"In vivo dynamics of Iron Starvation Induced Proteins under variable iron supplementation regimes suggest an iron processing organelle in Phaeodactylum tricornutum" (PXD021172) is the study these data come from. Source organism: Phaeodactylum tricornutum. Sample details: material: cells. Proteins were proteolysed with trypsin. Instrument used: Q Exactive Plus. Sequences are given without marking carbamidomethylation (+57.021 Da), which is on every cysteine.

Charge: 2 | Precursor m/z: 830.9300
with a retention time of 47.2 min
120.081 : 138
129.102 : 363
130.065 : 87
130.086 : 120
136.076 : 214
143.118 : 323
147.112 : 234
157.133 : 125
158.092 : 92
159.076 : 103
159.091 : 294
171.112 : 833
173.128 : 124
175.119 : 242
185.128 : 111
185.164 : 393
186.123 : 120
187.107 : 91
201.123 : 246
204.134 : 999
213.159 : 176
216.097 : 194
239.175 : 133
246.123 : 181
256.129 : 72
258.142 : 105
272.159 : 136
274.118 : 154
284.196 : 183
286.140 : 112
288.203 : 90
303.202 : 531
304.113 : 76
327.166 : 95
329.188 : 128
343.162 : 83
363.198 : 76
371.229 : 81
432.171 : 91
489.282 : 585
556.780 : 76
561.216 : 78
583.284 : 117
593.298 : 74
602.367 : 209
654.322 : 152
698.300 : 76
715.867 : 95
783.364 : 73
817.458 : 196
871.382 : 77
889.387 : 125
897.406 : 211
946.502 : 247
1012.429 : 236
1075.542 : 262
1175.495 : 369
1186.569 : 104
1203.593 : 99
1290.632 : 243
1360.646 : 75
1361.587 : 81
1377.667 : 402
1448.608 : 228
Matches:
- VAISSQEESQLWVGK, very high
Elemental formula: C73H117N19O25; Calculated mass: 1659.8468 Da; Precursor error: -0.8 ppm; Share of listed intensity explained: 62%; Bond coverage: 12 of 14; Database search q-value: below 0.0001; Protein match: Phytase-like domain-containing protein (PHATRDRAFT_42786, B7FPJ1); Species: Phaeodactylum tricornutum; Observed mass: 1659.845 Da
Assignments:
129.102  y1-H2O
130.086  y1-NH3
143.118  a2
147.112  y1
157.133  internal AI-CO
159.091  imm. W
171.112  b2
173.128  internal IS-CO
185.128  internal AI
186.123  y2-H2O
187.107  y2-NH3
201.123  internal IS
204.134  y2
216.097  internal SQ
272.159  internal AIS
284.196  b3
303.202  y3
371.229  b4
432.171  internal SSQE
489.282  y4
593.298  y10-H2O++
602.367  y5
817.458  y7
946.502  y8
1075.542  y9
1186.569  y10-NH3
1203.593  y10
1290.632  y11
1360.646  y12-NH3
1377.667  y12
Probably co-isolated: LVSWYDNEAGYSTR [z=2] - y1 175.119, b2 213.159, y3 363.198, y5 583.284, y6 654.322, y7 783.364, y8 897.406, y9 1012.429, y10 1175.495, y12 1448.608